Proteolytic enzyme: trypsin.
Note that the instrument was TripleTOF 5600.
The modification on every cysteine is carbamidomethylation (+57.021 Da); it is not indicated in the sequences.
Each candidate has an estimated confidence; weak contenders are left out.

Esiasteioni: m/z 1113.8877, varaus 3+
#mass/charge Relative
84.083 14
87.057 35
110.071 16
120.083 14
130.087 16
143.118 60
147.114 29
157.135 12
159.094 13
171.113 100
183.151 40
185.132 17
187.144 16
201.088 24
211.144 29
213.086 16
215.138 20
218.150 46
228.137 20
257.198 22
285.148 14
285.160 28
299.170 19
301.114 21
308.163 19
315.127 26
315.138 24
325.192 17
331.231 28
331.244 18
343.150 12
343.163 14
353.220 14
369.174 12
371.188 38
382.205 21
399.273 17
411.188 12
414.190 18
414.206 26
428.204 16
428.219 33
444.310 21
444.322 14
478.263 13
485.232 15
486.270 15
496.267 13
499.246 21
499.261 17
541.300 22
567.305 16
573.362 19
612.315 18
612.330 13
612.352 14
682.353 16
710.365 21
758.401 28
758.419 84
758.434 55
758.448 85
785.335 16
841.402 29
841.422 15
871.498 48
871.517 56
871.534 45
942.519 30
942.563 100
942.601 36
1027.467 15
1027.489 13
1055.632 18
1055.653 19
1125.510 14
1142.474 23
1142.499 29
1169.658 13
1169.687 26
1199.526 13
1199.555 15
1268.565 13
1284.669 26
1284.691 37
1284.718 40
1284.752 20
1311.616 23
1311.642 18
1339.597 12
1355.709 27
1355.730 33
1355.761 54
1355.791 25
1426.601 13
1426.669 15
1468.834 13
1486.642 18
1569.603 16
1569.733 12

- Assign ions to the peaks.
  147.114 -> y1 +K, 218.150 -> y2 +A, 331.231 -> y3 +L, 444.322 -> y4 +L, 573.362 -> y5 +E, 758.434 -> y7 +GQ, 871.517 -> y8 +I, 942.563 -> y9 +A, 1055.653 -> y10 +L, 1169.687 -> y11 +N, 1284.718 -> y12 +D, 1355.761 -> y13 +A, 1468.834 -> y14 +L, 171.113 -> b2 +GL, 285.160 -> b3 +N, 382.205 -> b4 +P, 1311.642 -> b11, 1426.669 -> b12 +D, 1199.555 -> b22++, 130.087 -> y1-NH3, 478.263 -> b5-NH3, 1311.616 -> b25-NH3++, 143.118 -> a2, 299.170 -> int. NLA, 301.114 -> int. ADN, 343.163 -> int. DNL, 486.270 -> int. PLFQ, 710.365 -> int. PLFQSH, 110.071 -> imm. H, 120.083 -> imm. F, 159.094 -> imm. W

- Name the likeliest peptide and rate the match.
  GLNPLFQSHMWDGSAETLADNLAIGQELLAK (99%)

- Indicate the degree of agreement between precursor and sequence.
  The mass error is -5.8 ppm, as the calculated m/z is 1113.8941.

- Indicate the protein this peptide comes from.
  Fructose-bisphosphate aldolase (D3105_22125, A0A423UVR3), residues 120 to 150; it is shared, with other genes numbering 2.

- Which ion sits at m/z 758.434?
  m/z 758.434 is due to y7, that is, the last 7 residues (GQELLAK), charge 1+.

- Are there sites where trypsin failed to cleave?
  It has none.